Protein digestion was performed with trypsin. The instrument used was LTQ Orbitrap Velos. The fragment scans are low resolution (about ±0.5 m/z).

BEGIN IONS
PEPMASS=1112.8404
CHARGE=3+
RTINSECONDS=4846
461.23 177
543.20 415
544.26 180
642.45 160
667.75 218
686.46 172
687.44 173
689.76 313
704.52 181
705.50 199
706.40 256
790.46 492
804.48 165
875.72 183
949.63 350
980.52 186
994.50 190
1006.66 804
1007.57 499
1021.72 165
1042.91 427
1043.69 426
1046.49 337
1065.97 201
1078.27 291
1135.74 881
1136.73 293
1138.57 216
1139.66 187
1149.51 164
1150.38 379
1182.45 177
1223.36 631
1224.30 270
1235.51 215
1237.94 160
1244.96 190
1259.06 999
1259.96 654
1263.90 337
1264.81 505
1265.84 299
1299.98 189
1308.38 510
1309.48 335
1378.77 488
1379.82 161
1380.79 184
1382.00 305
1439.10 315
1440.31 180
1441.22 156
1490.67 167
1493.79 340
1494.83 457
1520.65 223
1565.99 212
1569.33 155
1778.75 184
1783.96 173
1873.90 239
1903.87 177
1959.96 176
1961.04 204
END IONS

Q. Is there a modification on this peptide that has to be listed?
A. Yes. What should be reported: carbamidomethylation on C13, carbamidomethylation on C14 and carbamidomethylation on C22.

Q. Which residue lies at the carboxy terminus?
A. The residue is lysine (K).

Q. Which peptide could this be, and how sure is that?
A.
- TVMENFVAFVDKC(+57.02)C(+57.02)AADDKEGC(+57.02)FVLEGPK (prob. 99%)

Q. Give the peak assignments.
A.
| m/z | ion |
|---|---|
| 642.45 | y6+ |
| 949.63 | y8+ |
| 1006.66 | y9+ |
| 1135.74 | y10+ |
| 1263.90 | y11+ |
| 1378.77 | y12+ |
| 1493.79 | y13+ |
| 1042.91 | y18++ |
| 1149.51 | y20++ |
| 1223.36 | y21++ |
| 1259.06 | y22++ |
| 1308.38 | y23++ |
| 1382.00 | y24++ |
| 1439.10 | y25++ |
| 1046.49 | y27+++ |
| 461.23 | b4+ |
| 1138.57 | b10+ |
| 704.52 | b6-H2O+ |
| 705.50 | b6-NH3+ |
| 804.48 | b7-NH3+ |
| 1007.57 | y9+ 13C |
| 1136.73 | y10+ 13C |
| 1139.66 | b10+ 13C |
| 1379.82 | y12+ 13C |

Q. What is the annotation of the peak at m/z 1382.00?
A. It is y24++ at m/z 1382.00: the last 24 residues (FVAFVDKCCAADDKEGCFVLEGPK), charge 2+.

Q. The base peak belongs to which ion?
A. That's y22++ at m/z 1259.06, in other words the last 22 residues (AFVDKCCAADDKEGCFVLEGPK), charge 2+.

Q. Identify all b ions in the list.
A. b4 and b10.

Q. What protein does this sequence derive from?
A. Albumin (ALB, P14639), residues 569 to 597; it is shared, with other genes numbering 1.